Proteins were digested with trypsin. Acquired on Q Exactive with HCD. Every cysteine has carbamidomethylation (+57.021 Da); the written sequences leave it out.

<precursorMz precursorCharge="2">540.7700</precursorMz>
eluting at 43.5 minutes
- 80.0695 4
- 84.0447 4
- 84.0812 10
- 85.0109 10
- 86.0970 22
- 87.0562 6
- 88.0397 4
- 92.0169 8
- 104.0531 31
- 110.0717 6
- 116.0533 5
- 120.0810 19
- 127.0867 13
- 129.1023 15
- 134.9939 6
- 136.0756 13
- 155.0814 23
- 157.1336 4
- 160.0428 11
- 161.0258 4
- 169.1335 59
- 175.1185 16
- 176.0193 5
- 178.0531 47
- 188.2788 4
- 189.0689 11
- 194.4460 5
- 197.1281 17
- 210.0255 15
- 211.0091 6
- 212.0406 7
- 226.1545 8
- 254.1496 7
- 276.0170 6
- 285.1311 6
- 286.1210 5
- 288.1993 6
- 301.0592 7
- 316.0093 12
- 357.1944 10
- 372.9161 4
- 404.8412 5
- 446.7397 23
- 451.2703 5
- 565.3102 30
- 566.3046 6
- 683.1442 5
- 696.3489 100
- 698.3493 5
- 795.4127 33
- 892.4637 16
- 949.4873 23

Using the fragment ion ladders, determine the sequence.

Precursor m/z 540.7700, charge 2+, neutral mass 1079.525 Da.

In the y series, reading runs from the C-terminus and begins at water plus a proton (19.018):
y1 175.1185: +156.1007 = R
y2 288.1993: +113.0808 = L/I
y3 451.2703: +163.0710 = Y
y4 565.3102: +114.0399 = N
y5 696.3489: +131.0387 = M
y6 795.4127: +99.0638 = V
y7 892.4637: +97.0510 = P
y8 949.4873: +57.0236 = G
Spacing between the final y ion and MH+: 131.05 = M

b ions in order from the N-terminus, measured from a proton (1.007):
b2 189.0689: +188.0616 = a gap that may be G + M, or S + T (this step gives no order)
b3 286.1210: +97.0521 = P

matched_peptide = MGPVMNYLR; calculated_mass = 1079.526 Da. The ladders do not distinguish L from I.

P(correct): 0.99
Fragment ions: 175.12 (y1+); 288.20 (y2+); 451.27 (y3+); 565.31 (y4+); 696.35 (y5+); 795.41 (y6+); 892.46 (y7+); 446.74 (y7++); 949.49 (y8+); 189.07 (b2+); 286.12 (b3+); 127.09 (GP-CO internal); 155.08 (GP internal); 169.13 (PV-CO internal); 197.13 (PV internal); 254.15 (GPV internal); 86.10 (L/I immonium); 87.06 (N immonium); 104.05 (M immonium); 136.08 (Y immonium)